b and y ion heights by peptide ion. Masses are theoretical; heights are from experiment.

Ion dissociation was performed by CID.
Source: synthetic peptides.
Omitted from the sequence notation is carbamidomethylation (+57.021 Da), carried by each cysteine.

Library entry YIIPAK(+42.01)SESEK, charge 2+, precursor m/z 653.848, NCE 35
1031.541, 6.0 = b9
1030.542, 18.0 = y9
917.457, 100.0 = y8
749.368, 1.0 = y6
728.434, 2.0 = b6
579.262, 2.0 = y5
516.274, 4.0 = b9²⁺
515.774, 15.0 = y9²⁺
459.232, 18.0 = y8²⁺
390.239, 18.0 = b3
277.155, 33.0 = b2

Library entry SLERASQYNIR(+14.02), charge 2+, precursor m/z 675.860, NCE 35
1162.585, 56.0 = b10
1150.596, 3.0 = y9
1049.501, 41.0 = b9
1021.554, 6.0 = y8
935.458, 16.0 = b8
865.453, 73.0 = y7
794.416, 55.0 = y6
772.395, 26.0 = b7
707.383, 16.0 = y5
644.336, 44.0 = b6
632.344, 27.0 = y10²⁺
581.796, 14.0 = b10²⁺
579.325, 25.0 = y4
575.802, 25.0 = y9²⁺
557.304, 9.0 = b5
525.254, 12.0 = b9²⁺
511.281, 100.0 = y8²⁺
486.267, 20.0 = b4
433.230, 4.0 = y7²⁺
416.262, 12.0 = y3
386.701, 4.0 = b7²⁺
354.195, 5.0 = y5²⁺
330.166, 10.0 = b3
302.219, 22.0 = y2
279.156, 5.0 = b5²⁺
201.123, 4.0 = b2
189.135, 4.0 = y1

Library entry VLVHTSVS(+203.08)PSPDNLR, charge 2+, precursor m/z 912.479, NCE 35
1649.838, 9.0 = b14
1611.797, 1.0 = y13
1512.729, 1.0 = y12
1422.711, 6.0 = b12
1375.670, 38.0 = y11
1274.622, 32.0 = y10
1187.590, 9.0 = y9
1123.599, 1.0 = b9
1088.522, 74.0 = y8
1026.547, 26.0 = b8
862.944, 8.0 = y14²⁺
825.423, 2.0 = b14²⁺
806.402, 17.0 = y13²⁺
798.410, 100.0 = y7
768.881, 6.0 = b13²⁺
756.868, 41.0 = y12²⁺
736.435, 64.0 = b7
711.859, 3.0 = b12²⁺
701.358, 6.0 = y6
688.339, 10.0 = y11²⁺
637.367, 17.0 = b6
614.326, 22.0 = y5
605.819, 1.0 = b10²⁺
550.335, 33.0 = b5
517.273, 1.0 = y4
449.287, 19.0 = b4
402.246, 27.0 = y3
399.709, 2.0 = y7²⁺
288.203, 3.0 = y2

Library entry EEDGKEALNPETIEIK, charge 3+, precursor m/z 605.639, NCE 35
986.443, 4.1 = b9
943.509, 9.2 = y8
872.400, 3.1 = b8
834.902, 2.0 = b15²⁺
829.467, 71.4 = y7
778.912, 22.4 = y14²⁺
732.414, 3.1 = y6
721.398, 7.1 = y13²⁺
692.888, 1.0 = y12²⁺
628.840, 1.0 = y11²⁺
564.319, 1.0 = y10²⁺
542.251, 2.0 = b10²⁺
528.800, 2.0 = y9²⁺
502.324, 5.1 = y4
493.725, 6.1 = b9²⁺
472.258, 39.8 = y8²⁺
415.237, 100.0 = y7²⁺
389.239, 3.1 = y3
344.643, 2.0 = b6²⁺
260.197, 5.1 = y2

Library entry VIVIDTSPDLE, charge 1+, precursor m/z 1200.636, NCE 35
1053.583, 100.0 = b10
988.483, 13.0 = y9
940.499, 30.0 = b9
889.415, 27.0 = y8
825.472, 5.0 = b8
776.331, 17.0 = y7
728.419, 46.0 = b7
661.304, 11.0 = y6
641.387, 8.0 = b6
560.256, 16.0 = y5
540.339, 4.0 = b5
473.224, 30.0 = y4
425.312, 3.0 = b4

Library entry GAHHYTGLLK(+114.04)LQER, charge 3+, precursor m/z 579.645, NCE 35
1070.632, 1.0 = y8
1013.610, 5.0 = y7
950.484, 26.0 = b9
900.526, 17.0 = y6
840.452, 3.0 = y13²⁺
837.400, 36.0 = b8
804.934, 10.0 = y12²⁺
787.442, 51.0 = y5
781.907, 12.0 = b13²⁺
736.404, 29.0 = y11²⁺
724.316, 13.0 = b7
717.386, 31.0 = b12²⁺
667.295, 18.0 = b6
653.357, 39.0 = b11²⁺
596.815, 35.0 = b10²⁺
586.343, 2.0 = y9²⁺
566.247, 13.0 = b5
545.304, 100.0 = y4
535.819, 31.0 = y8²⁺
507.309, 13.0 = y7²⁺
475.746, 35.0 = b9²⁺
450.767, 43.0 = y6²⁺
432.220, 44.0 = y3
419.204, 29.0 = b8²⁺
403.184, 6.0 = b4
394.225, 30.0 = y5²⁺
362.662, 3.0 = b7²⁺
334.151, 3.0 = b6²⁺
304.162, 18.0 = y2
283.627, 2.0 = b5²⁺
273.156, 2.0 = y4²⁺
266.125, 5.0 = b3
216.614, 8.0 = y3²⁺
202.095, 1.0 = b4²⁺
175.119, 7.0 = y1

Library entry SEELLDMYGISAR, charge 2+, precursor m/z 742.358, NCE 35
1267.635, 2.2 = y11
1238.561, 6.5 = b11
1151.529, 21.7 = b10
1138.593, 6.5 = y10
1038.445, 10.9 = b9
1025.508, 23.9 = y9
981.423, 23.9 = b8
912.424, 80.4 = y8
818.360, 20.7 = b7
797.397, 26.1 = y7
698.842, 9.8 = y12²⁺
687.320, 25.0 = b6
666.357, 59.8 = y6
634.321, 3.3 = y11²⁺
572.293, 35.9 = b5
569.800, 3.3 = y10²⁺
513.258, 3.3 = y9²⁺
503.294, 100.0 = y5
459.209, 28.3 = b4
456.716, 4.3 = y8²⁺
446.272, 26.1 = y4
399.202, 1.1 = y7²⁺
346.124, 19.6 = b3
333.682, 32.6 = y6²⁺
333.188, 80.4 = y3
246.156, 14.1 = y2
217.082, 6.5 = b2

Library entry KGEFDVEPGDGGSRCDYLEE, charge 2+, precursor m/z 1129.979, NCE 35
1944.792, 2.0 = y17
1797.723, 4.0 = y16
1706.708, 6.0 = b16
1682.696, 23.0 = y15
1583.628, 14.0 = y14
1454.585, 100.0 = y13
1431.650, 2.0 = b14
1357.532, 5.0 = y12
1300.511, 4.0 = y11
1185.484, 94.0 = y10
1074.474, 59.0 = b10
1071.441, 2.0 = y8
1065.932, 9.0 = y19²⁺
1056.452, 24.0 = b19²⁺
1037.421, 1.0 = y18²⁺
991.931, 18.0 = b18²⁺
984.409, 2.0 = y7
959.447, 1.0 = b9
935.389, 9.0 = b17²⁺
902.425, 11.0 = b8
853.857, 21.0 = b16²⁺
805.373, 36.0 = b7
796.344, 2.0 = b15²⁺
676.330, 9.0 = b6
577.262, 18.0 = b5
553.250, 1.0 = y4
462.235, 3.0 = b4

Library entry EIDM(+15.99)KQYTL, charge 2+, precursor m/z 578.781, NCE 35
1025.461, 11.8 = b8
924.413, 47.1 = b7
914.429, 64.7 = y7
799.402, 14.7 = y6
761.350, 11.8 = b6
652.366, 38.2 = y5
633.291, 2.9 = b5
524.271, 11.8 = y4
514.260, 32.3 = y8²⁺
513.234, 100.0 = b8²⁺
462.710, 17.7 = b7²⁺
457.718, 64.7 = y7²⁺
400.205, 2.9 = y6²⁺
396.213, 20.6 = y3
358.161, 2.9 = b3
243.134, 11.8 = b2
233.150, 79.4 = y2

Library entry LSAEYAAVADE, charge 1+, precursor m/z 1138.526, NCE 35
991.473, 56.0 = b10
938.410, 3.0 = y9
876.446, 66.0 = b9
867.373, 3.0 = y8
805.409, 100.0 = b8
738.330, 5.0 = y7
706.341, 24.0 = b7
635.304, 9.0 = b6
575.267, 39.0 = y6
504.230, 20.0 = y5
433.193, 5.0 = y4